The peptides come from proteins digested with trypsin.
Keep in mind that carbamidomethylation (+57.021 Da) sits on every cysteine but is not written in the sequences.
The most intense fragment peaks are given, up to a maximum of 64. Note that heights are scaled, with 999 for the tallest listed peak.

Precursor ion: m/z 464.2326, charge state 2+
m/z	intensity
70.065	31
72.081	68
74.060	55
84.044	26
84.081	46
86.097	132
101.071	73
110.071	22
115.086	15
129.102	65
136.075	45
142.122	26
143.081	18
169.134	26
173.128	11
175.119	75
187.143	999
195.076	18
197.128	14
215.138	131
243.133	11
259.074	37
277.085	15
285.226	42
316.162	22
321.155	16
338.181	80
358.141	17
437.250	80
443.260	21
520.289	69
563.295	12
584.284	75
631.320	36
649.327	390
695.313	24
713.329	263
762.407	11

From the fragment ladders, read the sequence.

From precursor m/z 464.2326 and charge 2+, the neutral mass comes to 926.451 Da.

y-ion ladder, read starting at the C-terminus, from H2O plus a proton (19.018):
y1 175.119: +156.101 = R
y2 338.181: +163.062 = Y
y3 437.250: +99.069 = V
y4 584.284: +147.034 = M(+15.99)
y5 713.329: +129.045 = E
What is left from the last y ion to MH+: 214.13 = possibly L/I + T

So far the sequence reads {214.13}EM[Oxidation]VYR, with masses in place of the unread parts.

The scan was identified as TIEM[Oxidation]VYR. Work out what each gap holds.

214.13 Da is TI, whose residues add up to 214.132.
Whole peptide: calculated 926.453 Da, measured 926.451.

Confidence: 99%
Ion assignments:
| m/z | ion |
|---|---|
| 175.119 | y1 |
| 338.181 | y2 |
| 437.250 | y3 |
| 584.284 | y4 |
| 713.329 | y5 |
| 215.138 | b2 |
| 321.155 | y2-NH3 |
| 520.289 | y4-CH4SO |
| 649.327 | y5-CH4SO |
| 695.313 | y5-H2O |
| 197.128 | b2-H2O |
| 74.060 | a1 |
| 187.143 | a2 |
| 243.133 | internal IE |
| 259.074 | internal EM[Oxidation]-H2O |
| 277.085 | internal EM[Oxidation] |
| 72.081 | imm V |
| 84.044 | imm E-H2O |
| 86.097 | imm L/I |
| 136.075 | imm Y |